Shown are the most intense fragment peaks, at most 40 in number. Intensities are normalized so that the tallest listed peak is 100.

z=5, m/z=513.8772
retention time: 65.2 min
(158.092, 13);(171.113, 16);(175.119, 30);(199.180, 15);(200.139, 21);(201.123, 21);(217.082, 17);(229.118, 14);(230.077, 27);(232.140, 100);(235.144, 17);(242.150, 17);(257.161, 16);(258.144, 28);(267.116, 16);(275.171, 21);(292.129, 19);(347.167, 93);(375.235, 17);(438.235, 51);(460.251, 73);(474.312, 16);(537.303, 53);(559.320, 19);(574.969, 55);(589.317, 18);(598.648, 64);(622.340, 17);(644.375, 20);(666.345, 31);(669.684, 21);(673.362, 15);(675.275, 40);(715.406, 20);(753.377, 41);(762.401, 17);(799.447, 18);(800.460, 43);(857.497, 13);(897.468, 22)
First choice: AAAKPLKELGEHPEHGGAVNVLDGR
P(correct): 0.90
Modified residues: none | Formula: C111H181N35O35 | Calculated monoisotopic mass: 2564.3459 Da | Error: +1.4 ppm | Explained intensity: 51% | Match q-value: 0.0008 | Neutral mass: 2564.350 Da
Fragment ions:
(158.092, 13) <y1-NH3>;(171.113, 16) <LG internal>;(175.119, 30) <y1>;(199.180, 15) <?>;(200.139, 21) <AK internal>;(201.123, 21) <LD-CO internal>;(217.082, 17) <?>;(229.118, 14) <LD internal>;(230.077, 27) <?>;(232.140, 100) <y2>;(235.144, 17) <?>;(242.150, 17) <?>;(257.161, 16) <?>;(258.144, 28) <KE internal>;(267.116, 16) <?>;(275.171, 21) <?>;(292.129, 19) <?>;(347.167, 93) <y3>;(375.235, 17) <?>;(438.235, 51) <?>;(460.251, 73) <y4>;(474.312, 16) <?>;(537.303, 53) <?>;(559.320, 19) <y5>;(574.969, 55) <b17^3+>;(589.317, 18) <?>;(598.648, 64) <b18^3+>;(622.340, 17) <?>;(644.375, 20) <?>;(666.345, 31) <?>;(669.684, 21) <b20^3+>;(673.362, 15) <y6>;(675.275, 40) <?>;(715.406, 20) <?>;(753.377, 41) <?>;(762.401, 17) <?>;(799.447, 18) <?>;(800.460, 43) <?>;(857.497, 13) <?>;(897.468, 22) <b18^2+>

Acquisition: Organisms in this study: Alteromonas macleodii and Ruegeria pomeroyi DSS-3. Experimental condition: strain: DSS-3; material: cells; medium: glucose + acetate. The sample was digested using trypsin. The peptides were measured on Orbitrap Fusion.